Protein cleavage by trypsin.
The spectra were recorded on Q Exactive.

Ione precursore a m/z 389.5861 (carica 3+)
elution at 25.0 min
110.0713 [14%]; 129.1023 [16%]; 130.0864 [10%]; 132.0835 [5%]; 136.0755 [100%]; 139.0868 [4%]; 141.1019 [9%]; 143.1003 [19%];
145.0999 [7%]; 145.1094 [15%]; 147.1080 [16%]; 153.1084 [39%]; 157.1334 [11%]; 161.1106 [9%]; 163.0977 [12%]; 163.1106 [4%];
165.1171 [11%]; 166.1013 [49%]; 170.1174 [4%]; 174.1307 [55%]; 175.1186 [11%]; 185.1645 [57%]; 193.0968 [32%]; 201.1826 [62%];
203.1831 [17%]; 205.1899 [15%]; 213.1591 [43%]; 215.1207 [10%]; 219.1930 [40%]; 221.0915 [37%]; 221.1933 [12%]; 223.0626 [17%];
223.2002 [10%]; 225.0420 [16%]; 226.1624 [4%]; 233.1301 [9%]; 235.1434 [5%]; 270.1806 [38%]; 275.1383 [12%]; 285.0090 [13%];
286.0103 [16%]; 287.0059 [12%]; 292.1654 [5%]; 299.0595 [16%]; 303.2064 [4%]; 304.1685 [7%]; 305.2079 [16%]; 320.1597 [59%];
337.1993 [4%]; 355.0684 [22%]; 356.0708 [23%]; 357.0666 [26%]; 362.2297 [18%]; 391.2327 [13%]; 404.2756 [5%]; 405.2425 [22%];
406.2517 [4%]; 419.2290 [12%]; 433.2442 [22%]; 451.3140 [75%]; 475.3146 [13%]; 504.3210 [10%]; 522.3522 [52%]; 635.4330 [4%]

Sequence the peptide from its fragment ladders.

For precursor m/z 389.5861 and charge 3+: neutral mass 1165.736 Da.

Stepping through the y ions from the C-terminus, beginning from water plus a proton (19.018):
y1 451.3140: +432.2962 = K(+304.21)
y2 522.3522: +71.0382 = A
y3 635.4330: +113.0808 = L/I
From the final y ion to the full peptide (MH+): 531.31 = an open gap

Reading from the N-terminal end, the b series starts at a proton (1.007):
b2 213.1591: +212.1518 = a mass that would fit L/I + V
b3 270.1806: +57.0215 = G
b4 433.2442: +163.0636 = Y

Joining the ladders at b 433.2442 and y 635.4330: 99.07 = V

Putting the steps together: <gap 212.1518>GYVLAK[iTRAQ8plex]. This is not a full sequence. L is written for L/I.

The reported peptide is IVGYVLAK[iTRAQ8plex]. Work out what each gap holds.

IV weighs 212.152, for the gap of 212.1518.
Total: 1165.738 Da calculated, 1165.736 Da from the precursor.

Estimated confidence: 0.99
Interpreted peaks: 451.3140 y1, 226.1624 y1(2+), 522.3522 y2, 635.4330 y3, 213.1591 b2, 270.1806 b3, 433.2442 b4, 185.1645 a2, 320.1597 int. VGY, 419.2290 int. VGYV, 136.0755 imm(Y)